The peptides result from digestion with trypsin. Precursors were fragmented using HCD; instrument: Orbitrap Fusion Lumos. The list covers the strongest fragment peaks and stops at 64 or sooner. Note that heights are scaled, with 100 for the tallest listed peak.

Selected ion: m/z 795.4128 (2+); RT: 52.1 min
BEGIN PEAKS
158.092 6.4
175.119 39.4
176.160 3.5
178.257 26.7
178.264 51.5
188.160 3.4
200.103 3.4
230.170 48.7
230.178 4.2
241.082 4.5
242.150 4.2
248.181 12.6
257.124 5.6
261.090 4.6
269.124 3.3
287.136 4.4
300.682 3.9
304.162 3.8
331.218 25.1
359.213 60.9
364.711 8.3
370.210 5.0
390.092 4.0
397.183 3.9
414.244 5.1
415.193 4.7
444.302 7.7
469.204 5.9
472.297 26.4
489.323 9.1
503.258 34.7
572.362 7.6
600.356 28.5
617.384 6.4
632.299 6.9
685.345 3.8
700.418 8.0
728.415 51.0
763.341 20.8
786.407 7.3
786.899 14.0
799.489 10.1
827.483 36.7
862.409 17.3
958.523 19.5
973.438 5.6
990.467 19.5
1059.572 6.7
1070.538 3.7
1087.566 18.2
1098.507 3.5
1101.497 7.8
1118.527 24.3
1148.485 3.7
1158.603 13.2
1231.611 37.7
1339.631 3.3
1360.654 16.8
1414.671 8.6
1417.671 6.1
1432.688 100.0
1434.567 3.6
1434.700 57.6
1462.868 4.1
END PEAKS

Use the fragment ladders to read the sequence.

For precursor m/z 795.4128 and charge 2+: neutral mass 1588.811 Da.

y series | from C-terminus | start H2O + H+ (19.018):
y1 175.119: +156.101 = R
y2 304.162: +129.043 = E
y4 503.258: +199.096 = possibly A + Q
y5 632.299: +129.041 = E
y6 763.341: +131.042 = M
y7 862.409: +99.068 = V
y8 990.467: +128.058 = Q
y9 1118.527: +128.060 = Q
y10 1231.611: +113.084 = L/I
Remaining mass between the last y ion and MH+: 358.21 = E with the terminal +229.16

b ions, from the N-terminus, starting at a proton (1.007):
b1 359.213: +358.206 = E with the terminal +229.16
b2 472.297: +113.084 = L/I
b3 600.356: +128.059 = Q
b4 728.415: +128.059 = Q
b5 827.483: +99.068 = V
b6 958.523: +131.040 = M
b7 1087.566: +129.043 = E
b8 1158.603: +71.037 = A
Last b ion to whole peptide (MH+, less water): 413.20 = a gap (residues unknown)

Given the precursor mass, the b ion at 1158.603 and the y ion at 304.162 break bonds that are 128.06 apart: Q

Result: [TMT6plex]-ELQQVMEAQER, 1588.808 Da (calculated). The masses do not tell L from I, so that choice is not read from the ladders.

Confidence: secure, 99%
Peak labels:
y1-NH3: 158.09
y1: 175.12
internal AQ: 200.10
cleaved tag: 230.17
internal LQ: 242.15
internal QQ: 257.12
internal ME: 261.09
y2-NH3: 287.14
y2: 304.16
a1: 331.22
b1: 359.21
internal LQQ: 370.21
y3-NH3: 415.19
a2: 444.30
b2: 472.30
y4: 503.26
a3: 572.36
b3: 600.36
y5: 632.30
a4: 700.42
b4: 728.42
y6: 763.34
precursor-H2O++: 786.41
precursor-NH3++: 786.90
a5: 799.49
b5: 827.48
y7: 862.41
b6: 958.52
y8-NH3: 973.44
y8: 990.47
a7: 1059.57
b7-NH3: 1070.54
b7: 1087.57
y9-NH3: 1101.50
y9: 1118.53
b8: 1158.60
y10: 1231.61